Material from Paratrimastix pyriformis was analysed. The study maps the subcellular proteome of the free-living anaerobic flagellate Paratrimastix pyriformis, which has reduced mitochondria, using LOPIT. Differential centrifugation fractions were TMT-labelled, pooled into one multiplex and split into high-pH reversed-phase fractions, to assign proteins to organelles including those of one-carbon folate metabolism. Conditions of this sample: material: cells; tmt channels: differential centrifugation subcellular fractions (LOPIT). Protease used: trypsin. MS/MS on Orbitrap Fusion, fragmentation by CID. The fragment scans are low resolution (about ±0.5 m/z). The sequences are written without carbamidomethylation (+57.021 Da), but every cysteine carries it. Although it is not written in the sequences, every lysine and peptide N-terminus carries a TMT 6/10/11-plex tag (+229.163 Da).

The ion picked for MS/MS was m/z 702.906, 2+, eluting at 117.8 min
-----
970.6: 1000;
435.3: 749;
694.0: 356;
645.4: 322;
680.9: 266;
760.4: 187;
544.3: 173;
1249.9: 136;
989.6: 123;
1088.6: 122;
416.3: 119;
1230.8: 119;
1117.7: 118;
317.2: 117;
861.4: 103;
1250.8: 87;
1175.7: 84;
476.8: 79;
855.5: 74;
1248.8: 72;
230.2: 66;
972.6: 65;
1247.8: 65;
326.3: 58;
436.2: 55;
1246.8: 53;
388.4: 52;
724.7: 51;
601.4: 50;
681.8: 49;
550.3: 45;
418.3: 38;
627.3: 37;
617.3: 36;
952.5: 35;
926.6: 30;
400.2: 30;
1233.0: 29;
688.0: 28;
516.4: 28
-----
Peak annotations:
b(1)	317.2
a(2)	388.4
b(2)	416.3
y(3)-NH3	418.3
y(3)	435.3
y(3) M+1	436.2
a(3)	516.4
b(3)	544.3
y(4)	550.3
a(4)	617.3
b(4)-H2O	627.3
b(4)	645.4
prec-H2O^2+	694.0
y(6)	760.4
b(6)	855.5
y(7)	861.4
b(7)-H2O	952.5
b(7)	970.6
y(8)-NH3	972.6
y(8)	989.6
y(9)	1088.6
b(8)	1117.7
b(9)	1230.8
Sequences that fit:
1) SVQTPLDFIR (near certain)
Mods: only the fixed ones | Chemical formula: C61[13C]4H106N15[15N]O18 | Matched intensity: 77% | Bond coverage: 8 of 9 | Specificity: one end was not made by the enzyme | Order not fixed by the main ion series: P5-L6